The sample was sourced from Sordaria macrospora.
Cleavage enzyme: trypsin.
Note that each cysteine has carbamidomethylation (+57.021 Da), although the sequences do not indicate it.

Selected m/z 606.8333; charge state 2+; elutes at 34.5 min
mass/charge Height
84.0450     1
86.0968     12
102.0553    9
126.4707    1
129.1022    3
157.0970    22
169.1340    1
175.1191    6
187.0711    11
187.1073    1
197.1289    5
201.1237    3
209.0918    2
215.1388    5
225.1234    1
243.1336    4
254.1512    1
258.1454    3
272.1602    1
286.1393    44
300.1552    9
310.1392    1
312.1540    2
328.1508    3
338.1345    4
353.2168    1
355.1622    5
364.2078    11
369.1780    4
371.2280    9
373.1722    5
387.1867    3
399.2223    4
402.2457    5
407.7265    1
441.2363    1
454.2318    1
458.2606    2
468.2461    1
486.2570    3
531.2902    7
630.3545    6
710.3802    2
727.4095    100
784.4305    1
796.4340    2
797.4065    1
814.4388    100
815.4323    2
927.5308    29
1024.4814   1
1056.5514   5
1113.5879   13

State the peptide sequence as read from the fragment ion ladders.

The precursor appears at m/z 606.8333 with charge 2+; its neutral mass is 1211.652 Da.

Reading the y ions from the C-terminus, with water plus a proton (19.018) as the start:
y1 175.1191: +156.1013 = R
y3 402.2457: +227.1266 = tentatively A + R, or L/I + N, or Q + V, order unknown
y4 531.2902: +129.0445 = E
y5 630.3545: +99.0643 = V
y6 727.4095: +97.0550 = P
y7 814.4388: +87.0293 = S
y8 927.5308: +113.0920 = L/I
y10 1113.5879: +186.0571 = tentatively A + D, or E + G, order unknown
From the end of the y ladder to the whole peptide (MH+): 99.07 = V

b series | from N-terminus | start H+ (1.007):
b 157.0970: +156.0897 = tentatively R, or G + V, order unknown
b 286.1393: +129.0423 = E
b 399.2223: +113.0830 = L/I
b 486.2570: +87.0347 = S

Between the cleavages of b 157.0970 and y 1113.5879, by the precursor mass: 57.02 = G

Reading, N- to C-terminus: VGELSPVE(227.1266 Da)R (unresolved stretches are given as masses). I and L are not distinguished.

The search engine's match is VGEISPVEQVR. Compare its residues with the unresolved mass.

Gap 227.1266 -> QV (227.127)
Total: 1211.651 Da calculated, 1211.652 Da from the precursor.

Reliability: high, 99%
Peak annotations:
- 84.0450: imm(E-H2O)
- 86.0968: imm(L/I)
- 102.0553: imm(E)
- 129.1022: a2
- 157.0970: b2
- 169.1340: internal PV-CO
- 175.1191: y1
- 187.0711: internal GE
- 197.1289: internal PV
- 201.1237: internal IS
- 215.1388: internal EI-CO
- 225.1234: internal EI-H2O
- 243.1336: internal EI
- 258.1454: a3
- 286.1393: b3
- 300.1552: internal GEI
- 364.2078: y6²⁺
- 371.2280: a4
- 387.1867: internal GEIS
- 399.2223: b4
- 402.2457: y3
- 407.7265: y7²⁺
- 454.2318: internal PVEQ
- 458.2606: a5
- 468.2461: b5-H2O
- 486.2570: b5
- 531.2902: y4
- 630.3545: y5
- 710.3802: y6-NH3
- 727.4095: y6
- 796.4340: y7-H2O
- 797.4065: y7-NH3
- 814.4388: y7
- 927.5308: y8
- 1056.5514: y9
- 1113.5879: y10